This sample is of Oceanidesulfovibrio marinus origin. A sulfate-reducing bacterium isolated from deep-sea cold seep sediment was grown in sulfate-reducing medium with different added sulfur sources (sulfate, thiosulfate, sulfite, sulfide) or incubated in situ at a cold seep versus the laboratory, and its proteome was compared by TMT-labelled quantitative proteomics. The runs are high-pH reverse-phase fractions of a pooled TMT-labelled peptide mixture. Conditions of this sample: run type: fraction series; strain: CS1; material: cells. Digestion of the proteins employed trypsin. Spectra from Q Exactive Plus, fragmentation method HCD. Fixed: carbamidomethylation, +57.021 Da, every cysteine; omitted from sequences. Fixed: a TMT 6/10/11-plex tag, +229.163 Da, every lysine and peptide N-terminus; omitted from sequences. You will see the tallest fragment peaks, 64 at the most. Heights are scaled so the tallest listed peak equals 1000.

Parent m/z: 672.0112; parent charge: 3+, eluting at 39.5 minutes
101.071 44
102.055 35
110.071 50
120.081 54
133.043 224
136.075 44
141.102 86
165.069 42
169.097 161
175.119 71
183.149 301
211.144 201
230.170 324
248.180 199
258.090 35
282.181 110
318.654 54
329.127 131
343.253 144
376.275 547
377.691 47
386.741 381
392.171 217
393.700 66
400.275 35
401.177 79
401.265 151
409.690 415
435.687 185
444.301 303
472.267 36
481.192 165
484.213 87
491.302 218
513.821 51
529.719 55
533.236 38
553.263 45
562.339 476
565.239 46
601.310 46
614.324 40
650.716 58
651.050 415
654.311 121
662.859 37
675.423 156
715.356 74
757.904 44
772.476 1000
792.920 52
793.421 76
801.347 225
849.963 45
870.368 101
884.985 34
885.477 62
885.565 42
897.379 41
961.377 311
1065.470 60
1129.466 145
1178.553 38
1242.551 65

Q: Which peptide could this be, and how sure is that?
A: CYTM[Oxidation]CPALPLADK (99%)

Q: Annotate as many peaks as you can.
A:
| m/z | ion |
|---|---|
| 772.476 | y5 |
| 376.275 | y1 |
| 562.339 | y3 |
| 386.741 | y5^2 |
| 230.170 | intact tag |
| 961.377 | b5 |
| 183.149 | int(LP-CO) |
| 801.347 | b4 |
| 133.043 | Imm-C(cam) |
| 491.302 | y2 |
| 211.144 | int(LP) |
| 169.097 | int(PA) |
| 675.423 | y4 |
| 1129.466 | b7 |
| 329.127 | int(CPA) |
| 654.311 | b3 |
| 282.181 | int(PAL) |
| 141.102 | int(PA-CO) |
| 1242.551 | b8 |
| 1065.470 | b7-CH4SO |
| 553.263 | b2 |
| 136.075 | Imm-Y |
| 885.565 | y6 |
| 897.379 | b5-CH4SO |
| 1178.553 | b8-CH4SO |
| 258.090 | int(CP) |

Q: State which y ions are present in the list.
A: y1, y2, y3, y4, y5 and y6.

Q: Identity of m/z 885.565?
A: The signal at m/z 885.565 corresponds to y6, namely the last 6 residues (LPLADK), charge 1+.

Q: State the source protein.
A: Dissimilatory-type sulfite reductase subunit beta (dsrB, A0A6P1ZKV4), residues 264 to 276.

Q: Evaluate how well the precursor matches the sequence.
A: The theoretical value, m/z 672.0119, yields a relative error of -1.1 ppm.